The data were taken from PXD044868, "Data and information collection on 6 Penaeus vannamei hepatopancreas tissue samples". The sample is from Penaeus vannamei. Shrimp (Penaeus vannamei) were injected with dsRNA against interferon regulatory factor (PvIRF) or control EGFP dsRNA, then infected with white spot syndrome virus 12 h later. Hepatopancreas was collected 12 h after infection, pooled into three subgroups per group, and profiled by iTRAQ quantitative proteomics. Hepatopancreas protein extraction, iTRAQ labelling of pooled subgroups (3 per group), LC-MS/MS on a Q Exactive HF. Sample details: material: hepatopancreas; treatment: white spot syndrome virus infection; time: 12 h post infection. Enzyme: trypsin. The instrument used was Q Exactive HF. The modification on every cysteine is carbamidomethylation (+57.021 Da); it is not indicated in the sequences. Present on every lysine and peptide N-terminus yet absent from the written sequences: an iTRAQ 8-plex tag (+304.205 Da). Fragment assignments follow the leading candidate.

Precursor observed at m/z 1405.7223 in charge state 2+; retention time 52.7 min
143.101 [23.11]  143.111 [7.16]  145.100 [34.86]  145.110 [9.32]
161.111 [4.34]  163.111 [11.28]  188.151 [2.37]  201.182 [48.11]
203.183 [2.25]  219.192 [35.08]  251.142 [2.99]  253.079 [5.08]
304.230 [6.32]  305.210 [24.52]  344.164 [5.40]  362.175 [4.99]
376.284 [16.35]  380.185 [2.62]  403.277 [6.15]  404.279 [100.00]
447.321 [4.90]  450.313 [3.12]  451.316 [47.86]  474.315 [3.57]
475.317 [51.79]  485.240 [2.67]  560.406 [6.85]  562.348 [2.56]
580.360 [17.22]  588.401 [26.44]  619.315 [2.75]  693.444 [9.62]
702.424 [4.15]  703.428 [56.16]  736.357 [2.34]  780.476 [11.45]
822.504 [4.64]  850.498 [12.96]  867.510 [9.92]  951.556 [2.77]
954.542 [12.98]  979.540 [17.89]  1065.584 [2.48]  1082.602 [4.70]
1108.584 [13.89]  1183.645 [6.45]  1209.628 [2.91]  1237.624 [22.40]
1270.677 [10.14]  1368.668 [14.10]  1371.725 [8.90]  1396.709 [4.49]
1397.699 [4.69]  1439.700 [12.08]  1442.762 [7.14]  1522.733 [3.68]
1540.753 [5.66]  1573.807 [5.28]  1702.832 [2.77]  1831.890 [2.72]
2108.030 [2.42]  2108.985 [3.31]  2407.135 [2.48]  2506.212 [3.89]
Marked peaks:
| m/z | ion |
|---|---|
| 451.316 | y1 +K |
| 580.360 | y2 +E |
| 693.444 | y3 +L |
| 780.476 | y4 +S |
| 867.510 | y5 +S |
| 954.542 | y6 +S |
| 1082.602 | y7 +Q |
| 1183.645 | y8 +T |
| 1270.677 | y9 +S |
| 1371.725 | y10 +T |
| 1442.762 | y11 +A |
| 1573.807 | y12 +M |
| 1702.832 | y13 +E |
| 1831.890 | y14 +E |
| 2407.135 | y19 |
| 404.279 | b1 +V |
| 475.317 | b2 +A |
| 588.401 | b3 +L |
| 703.428 | b4 +D |
| 850.498 | b5 +F |
| 979.540 | b6 +E |
| 1108.584 | b7 +E |
| 1237.624 | b8 +E |
| 1368.668 | b9 +M |
| 1439.700 | b10 +A |
| 1540.753 | b11 +T |
| 562.348 | y2-H2O |
| 1522.733 | b11-H2O |
| 376.284 | a1 |
| 447.321 | a2 |
| 560.406 | a3 |
| 822.504 | a5 |
| 1209.628 | a8 |
| 1396.709 | p-H2O++ |
| 305.210 | cleaved tag |
Hits:
#1 VALDFEEEMATSTQSSSLEK	99%
Molecular formula: C106[13C]14H196N28[15N]2O44S; Matched intensity: 69%; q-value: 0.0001; Precursor neutral mass: 2809.430 Da